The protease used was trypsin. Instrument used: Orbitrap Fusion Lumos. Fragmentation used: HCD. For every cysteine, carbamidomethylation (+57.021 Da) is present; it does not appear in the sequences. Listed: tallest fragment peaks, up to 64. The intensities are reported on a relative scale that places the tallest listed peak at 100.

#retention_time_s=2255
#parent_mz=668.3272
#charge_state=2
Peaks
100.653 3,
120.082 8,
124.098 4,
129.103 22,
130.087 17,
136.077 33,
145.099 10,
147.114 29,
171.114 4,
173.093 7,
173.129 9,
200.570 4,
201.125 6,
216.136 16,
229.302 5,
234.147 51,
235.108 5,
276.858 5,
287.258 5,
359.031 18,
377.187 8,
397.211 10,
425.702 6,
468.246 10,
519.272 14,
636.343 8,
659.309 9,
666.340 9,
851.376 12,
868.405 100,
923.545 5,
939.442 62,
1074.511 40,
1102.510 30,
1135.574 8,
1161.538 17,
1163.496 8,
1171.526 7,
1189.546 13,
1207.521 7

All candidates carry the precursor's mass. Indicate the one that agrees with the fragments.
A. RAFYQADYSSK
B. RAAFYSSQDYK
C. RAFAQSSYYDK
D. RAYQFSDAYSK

D, which is RAYQFSDAYSK.

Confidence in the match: 99%
Ions assigned: 120.08 -> imm(F); 129.10 -> y1-H2O; 130.09 -> y1-NH3; 136.08 -> imm(Y); 147.11 -> y1; 216.14 -> y2-H2O; 234.15 -> y2; 235.11 -> internal AY; 377.19 -> b6++; 397.21 -> y3; 425.70 -> b7-H2O++; 468.25 -> y4; 519.27 -> b4; 666.34 -> b5; 851.38 -> b7-NH3; 868.41 -> b7; 939.44 -> b8; 1074.51 -> a9; 1102.51 -> b9; 1161.54 -> y10-H2O; 1171.53 -> b10-H2O; 1189.55 -> b10